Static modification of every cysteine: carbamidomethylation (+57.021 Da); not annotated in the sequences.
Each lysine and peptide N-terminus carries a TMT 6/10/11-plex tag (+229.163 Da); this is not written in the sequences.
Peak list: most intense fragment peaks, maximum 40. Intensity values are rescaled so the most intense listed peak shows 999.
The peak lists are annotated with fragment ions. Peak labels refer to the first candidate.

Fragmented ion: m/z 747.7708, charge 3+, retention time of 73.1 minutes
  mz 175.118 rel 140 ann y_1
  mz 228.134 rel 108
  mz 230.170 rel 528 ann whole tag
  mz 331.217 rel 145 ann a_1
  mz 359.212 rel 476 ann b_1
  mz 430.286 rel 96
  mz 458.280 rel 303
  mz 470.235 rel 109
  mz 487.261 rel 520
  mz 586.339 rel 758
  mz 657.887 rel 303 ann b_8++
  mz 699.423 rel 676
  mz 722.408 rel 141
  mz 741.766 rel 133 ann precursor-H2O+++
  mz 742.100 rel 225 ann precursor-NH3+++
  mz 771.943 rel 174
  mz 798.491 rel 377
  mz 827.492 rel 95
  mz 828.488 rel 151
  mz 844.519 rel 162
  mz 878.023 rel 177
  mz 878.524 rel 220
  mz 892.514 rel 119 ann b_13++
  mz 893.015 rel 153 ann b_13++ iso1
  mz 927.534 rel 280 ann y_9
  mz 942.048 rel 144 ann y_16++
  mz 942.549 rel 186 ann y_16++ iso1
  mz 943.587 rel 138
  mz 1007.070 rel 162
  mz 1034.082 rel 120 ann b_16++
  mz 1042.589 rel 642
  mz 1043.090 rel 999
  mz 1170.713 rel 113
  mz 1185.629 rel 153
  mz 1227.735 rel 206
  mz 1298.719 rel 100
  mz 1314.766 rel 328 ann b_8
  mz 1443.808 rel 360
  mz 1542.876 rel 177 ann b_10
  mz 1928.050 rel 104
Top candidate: EGEKAVLENNLGAAVLR, leaning
Neutral mass: 2240.291 Da

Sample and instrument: Species listed for the study: Canis lupus familiaris and Angiostrongylus vasorum. Sample details: material: serum; health: healthy; tmt channels: Angiostrongylus vasorum ESP-treated and PBS control, 5 dogs each; extract: post-polymer N-terminal peptides (TAILS). Proteins were digested with trypsin. Fragmentation was carried out by HCD, with Orbitrap Fusion Lumos as the instrument.